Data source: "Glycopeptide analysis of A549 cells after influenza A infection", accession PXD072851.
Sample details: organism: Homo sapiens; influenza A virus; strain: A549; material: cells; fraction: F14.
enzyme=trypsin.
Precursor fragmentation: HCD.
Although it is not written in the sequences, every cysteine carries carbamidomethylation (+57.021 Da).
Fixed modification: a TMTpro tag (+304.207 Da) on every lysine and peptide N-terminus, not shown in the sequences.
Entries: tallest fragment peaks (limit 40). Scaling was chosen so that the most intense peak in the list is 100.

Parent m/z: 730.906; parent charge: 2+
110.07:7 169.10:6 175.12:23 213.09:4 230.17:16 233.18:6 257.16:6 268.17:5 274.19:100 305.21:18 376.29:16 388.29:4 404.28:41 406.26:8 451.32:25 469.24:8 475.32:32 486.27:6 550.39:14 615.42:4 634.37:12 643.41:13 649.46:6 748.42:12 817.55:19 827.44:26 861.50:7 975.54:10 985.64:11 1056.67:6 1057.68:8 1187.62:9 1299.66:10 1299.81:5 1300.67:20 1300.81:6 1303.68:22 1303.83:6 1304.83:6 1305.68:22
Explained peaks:
- 175.12: y1 +R
- 274.19: y2 +V
- 486.27: y4 +PD
- 827.44: y7 +NLN
- 406.26: b1 +T
- 634.37: b3 +LD
- 748.42: b4 +N
- 861.50: b5 +L
- 975.54: b6 +N
- 1187.62: b8 +PD
- 257.16: y2-NH3
- 469.24: y4-NH3
- 305.21: tag ion
Proposed peptide: TLDNLNPDVR
Chance of being right: 99%
Modifications: only the fixed ones | Formula: C56[13C]7H106N16[15N]2O21 | Theoretical neutral mass: 1459.7955 Da | Explained intensity: 42% | Cleavages seen: 7 of 9 | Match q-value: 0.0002 | Protein match: Transcription initiation factor TFIID subunit 2 (TAF2, Q6P1X5) | Protein's organism: Homo sapiens
Likely interfering peptide: VAPAPAVVK [z=2] - y1 451.32, b2 475.32, y2 550.39, b4 643.41, y3 649.46, y5 817.55, y7 985.64, y8 1056.67